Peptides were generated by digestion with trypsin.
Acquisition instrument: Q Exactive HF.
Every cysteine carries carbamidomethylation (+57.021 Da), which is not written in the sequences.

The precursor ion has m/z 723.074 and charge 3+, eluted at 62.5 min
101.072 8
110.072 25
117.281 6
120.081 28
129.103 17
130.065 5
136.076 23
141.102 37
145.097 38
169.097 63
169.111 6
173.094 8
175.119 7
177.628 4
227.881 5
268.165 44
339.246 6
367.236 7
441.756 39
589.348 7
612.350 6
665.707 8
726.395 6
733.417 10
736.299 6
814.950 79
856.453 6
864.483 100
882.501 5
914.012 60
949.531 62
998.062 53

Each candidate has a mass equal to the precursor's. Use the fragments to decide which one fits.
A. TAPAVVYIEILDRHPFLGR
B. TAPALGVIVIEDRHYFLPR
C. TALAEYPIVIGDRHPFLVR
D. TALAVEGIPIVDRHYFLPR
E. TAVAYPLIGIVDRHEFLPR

A, TAPAVVYIEILDRHPFLGR. Matched ions (b and y): 13 for A, 5 for B, 3 for C, 4 for D and 3 for E.

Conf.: confident
Annotation: 864.48 is y14++, 814.95 is y13++, 169.10 is int. AP, 949.53 is y16++, 914.01 is y15++, 998.06 is y17++, 268.17 is int. PAV, 441.76 is y7++, 145.10 is a2, 141.10 is int. AP-CO, 120.08 is F immonium, 110.07 is H immonium, 136.08 is Y immonium, 733.42 is y12++, 173.09 is b2, 665.71 is y17+++, 367.24 is int. PAVV, 175.12 is y1, 589.35 is y5, 612.35 is y10++, 726.40 is y6, 882.50 is y7